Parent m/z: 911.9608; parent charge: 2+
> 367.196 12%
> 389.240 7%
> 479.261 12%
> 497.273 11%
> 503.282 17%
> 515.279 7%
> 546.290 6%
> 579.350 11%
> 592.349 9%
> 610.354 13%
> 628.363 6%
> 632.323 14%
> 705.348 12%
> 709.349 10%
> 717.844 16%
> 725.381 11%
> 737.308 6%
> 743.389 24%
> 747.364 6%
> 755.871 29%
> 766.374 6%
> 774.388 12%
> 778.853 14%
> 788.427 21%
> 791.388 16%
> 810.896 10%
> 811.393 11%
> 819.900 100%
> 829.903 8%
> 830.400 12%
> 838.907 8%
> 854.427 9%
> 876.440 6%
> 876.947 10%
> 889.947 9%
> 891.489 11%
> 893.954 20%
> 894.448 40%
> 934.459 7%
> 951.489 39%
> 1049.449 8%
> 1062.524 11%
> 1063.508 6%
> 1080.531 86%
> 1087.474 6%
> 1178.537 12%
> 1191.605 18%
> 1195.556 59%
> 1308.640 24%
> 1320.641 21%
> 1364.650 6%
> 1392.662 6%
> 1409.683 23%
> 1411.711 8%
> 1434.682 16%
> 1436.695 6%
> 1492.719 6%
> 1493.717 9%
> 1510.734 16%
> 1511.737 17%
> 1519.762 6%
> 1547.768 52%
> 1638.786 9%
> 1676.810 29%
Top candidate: AIGATTLDEYRENIEK (confidence 0.99)
PTMs: none | Calculated monoisotopic mass: 1821.9109 Da | Precursor error: -2.1 ppm | Explained intensity: 81% | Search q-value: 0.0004 | Order not shown by the fragments: none
Fragment ions:
> 367.196 12% <unassigned>
> 389.240 7% <y3>
> 479.261 12% <unassigned>
> 497.273 11% <b6-H2O>
> 503.282 17% <y4>
> 515.279 7% <b6>
> 546.290 6% <unassigned>
> 579.350 11% <unassigned>
> 592.349 9% <unassigned>
> 610.354 13% <b7-H2O>
> 628.363 6% <b7>
> 632.323 14% <y5>
> 705.348 12% <y11^2+>
> 709.349 10% <unassigned>
> 717.844 16% <b13^2+>
> 725.381 11% <b8-H2O>
> 737.308 6% <unassigned>
> 743.389 24% <b8>
> 747.364 6% <y12-NH3^2+>
> 755.871 29% <y12^2+>
> 766.374 6% <unassigned>
> 774.388 12% <b14^2+>
> 778.853 14% <unassigned>
> 788.427 21% <y6>
> 791.388 16% <y13^2+>
> 810.896 10% <y14-H2O^2+>
> 811.393 11% <y14-NH3^2+>
> 819.900 100% <y14^2+>
> 829.903 8% <b15-H2O^2+>
> 830.400 12% <b15-NH3^2+>
> 838.907 8% <b15^2+>
> 854.427 9% <b9-H2O>
> 876.440 6% <y15^2+>
> 876.947 10% <y15^2+ 13C>
> 889.947 9% <unassigned>
> 891.489 11% <unassigned>
> 893.954 20% <unassigned>
> 894.448 40% <unassigned>
> 934.459 7% <y7-NH3>
> 951.489 39% <y7>
> 1049.449 8% <unassigned>
> 1062.524 11% <y8-H2O>
> 1063.508 6% <y8-NH3>
> 1080.531 86% <y8>
> 1087.474 6% <unassigned>
> 1178.537 12% <y9-NH3>
> 1191.605 18% <b11>
> 1195.556 59% <y9>
> 1308.640 24% <y10>
> 1320.641 21% <b12>
> 1364.650 6% <unassigned>
> 1392.662 6% <y11-NH3>
> 1409.683 23% <y11>
> 1411.711 8% <unassigned>
> 1434.682 16% <b13>
> 1436.695 6% <unassigned>
> 1492.719 6% <y12-H2O>
> 1493.717 9% <y12-NH3>
> 1510.734 16% <y12>
> 1511.737 17% <y12 13C>
> 1519.762 6% <a14>
> 1547.768 52% <b14>
> 1638.786 9% <y14>
> 1676.810 29% <b15>

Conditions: The sample was digested using trypsin. The measurements used LTQ Orbitrap Velos as the mass spectrometer and CID for fragmentation.